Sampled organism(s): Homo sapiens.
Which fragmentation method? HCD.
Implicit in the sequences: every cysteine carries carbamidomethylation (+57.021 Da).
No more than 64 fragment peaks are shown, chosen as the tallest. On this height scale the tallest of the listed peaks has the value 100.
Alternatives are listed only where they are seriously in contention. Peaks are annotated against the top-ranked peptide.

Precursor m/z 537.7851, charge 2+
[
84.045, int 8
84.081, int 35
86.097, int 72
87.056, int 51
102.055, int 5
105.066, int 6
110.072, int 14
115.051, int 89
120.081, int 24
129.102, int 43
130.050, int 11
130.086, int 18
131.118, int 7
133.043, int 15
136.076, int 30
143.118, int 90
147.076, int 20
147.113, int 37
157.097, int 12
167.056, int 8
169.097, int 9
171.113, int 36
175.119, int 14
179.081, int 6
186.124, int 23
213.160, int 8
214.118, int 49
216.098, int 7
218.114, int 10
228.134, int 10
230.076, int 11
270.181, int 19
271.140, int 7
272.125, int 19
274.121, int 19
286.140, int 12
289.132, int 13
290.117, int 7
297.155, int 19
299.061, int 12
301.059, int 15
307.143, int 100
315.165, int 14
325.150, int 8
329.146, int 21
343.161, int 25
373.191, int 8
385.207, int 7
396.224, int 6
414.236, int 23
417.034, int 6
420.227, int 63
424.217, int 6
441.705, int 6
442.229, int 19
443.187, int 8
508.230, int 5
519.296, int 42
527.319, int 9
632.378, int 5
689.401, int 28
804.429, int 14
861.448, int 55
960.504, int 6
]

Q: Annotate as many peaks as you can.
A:
- 147.113: y1 +K
- 307.143: y2 +C
- 420.227: y3 +L
- 519.296: y4 +V
- 632.378: y5 +I
- 689.401: y6 +G
- 804.429: y7 +D
- 861.448: y8 +G
- 115.051: b1 +[+43.0058]-A
- 214.118: b2 +V
- 271.140: b3 +G
- 443.187: b5 +DG
- 129.102: y1-H2O
- 130.086: y1-NH3
- 289.132: y2-H2O
- 290.117: y2-NH3
- 87.056: a1
- 186.124: a2
- 143.118: internal-GI-CO
- 157.097: internal-VG
- 171.113: internal-GI
- 213.160: internal-IV
- 230.076: internal-GDG
- 270.181: internal-GIV
- 272.125: internal-VGD
- 274.121: internal-LC
- 286.140: internal-DGI
- 329.146: internal-VGDG
- 343.161: internal-GDGI
- 373.191: internal-VLC
- 385.207: internal-DGIV
- 84.081: K-NH3 immonium
- 86.097: L/I immonium
- 133.043: C(cam) immonium

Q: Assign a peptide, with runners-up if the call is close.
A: [+43.0058]-AVGDGIVLCK - very high, 99%

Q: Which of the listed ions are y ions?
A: y1, y2, y3, y4, y5, y6, y7 and y8.

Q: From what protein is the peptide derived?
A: Plastin-2 (LCP1, P13796), residues 156 to 165; number of other genes with the same peptide: 1.

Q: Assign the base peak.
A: You are looking at y2 at m/z 307.143, which corresponds to the last 2 residues (CK), charge 1+.

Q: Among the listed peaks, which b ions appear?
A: b1, b2, b3 and b5.